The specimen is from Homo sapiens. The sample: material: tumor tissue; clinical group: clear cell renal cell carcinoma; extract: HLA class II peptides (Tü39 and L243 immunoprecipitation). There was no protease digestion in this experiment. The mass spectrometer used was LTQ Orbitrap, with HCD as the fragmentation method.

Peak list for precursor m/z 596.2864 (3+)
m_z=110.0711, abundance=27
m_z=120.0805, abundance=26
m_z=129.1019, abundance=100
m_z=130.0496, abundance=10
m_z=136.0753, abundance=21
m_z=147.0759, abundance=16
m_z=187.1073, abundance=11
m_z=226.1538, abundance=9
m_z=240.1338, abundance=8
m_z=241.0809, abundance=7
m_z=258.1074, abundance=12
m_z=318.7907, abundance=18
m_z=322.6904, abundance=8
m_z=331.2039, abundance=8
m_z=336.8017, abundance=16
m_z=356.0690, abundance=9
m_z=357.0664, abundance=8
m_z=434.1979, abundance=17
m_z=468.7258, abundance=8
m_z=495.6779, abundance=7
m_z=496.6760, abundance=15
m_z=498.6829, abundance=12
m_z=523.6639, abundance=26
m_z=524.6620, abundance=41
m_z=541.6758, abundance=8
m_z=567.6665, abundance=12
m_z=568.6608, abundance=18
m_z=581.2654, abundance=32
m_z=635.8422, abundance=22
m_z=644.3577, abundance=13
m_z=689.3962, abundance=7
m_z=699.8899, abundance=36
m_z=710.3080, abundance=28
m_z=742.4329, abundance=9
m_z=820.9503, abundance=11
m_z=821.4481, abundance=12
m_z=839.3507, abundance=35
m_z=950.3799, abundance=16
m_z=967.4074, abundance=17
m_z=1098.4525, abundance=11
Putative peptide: KGEKFVMQEEFSRDG [90%]
Modifications: none
Molecular formula: C77H119N21O26S
Calculated monoisotopic mass: 1785.8356 Da
Precursor mass error: +1.0 ppm
Protein match: Protein disulfide-isomerase A3 (PDIA3, P30101)
Residues: 332-346
Protein's organism: Homo sapiens
Stretches of unproven order: K1-V6, S12-G15
Matched peaks: immonium F 120.0805; y4 434.1979; y5 581.2654; b6 689.3962; y6 710.3080; y7 839.3507; y8-NH3 950.3799; y8 967.4074; y9 1098.4525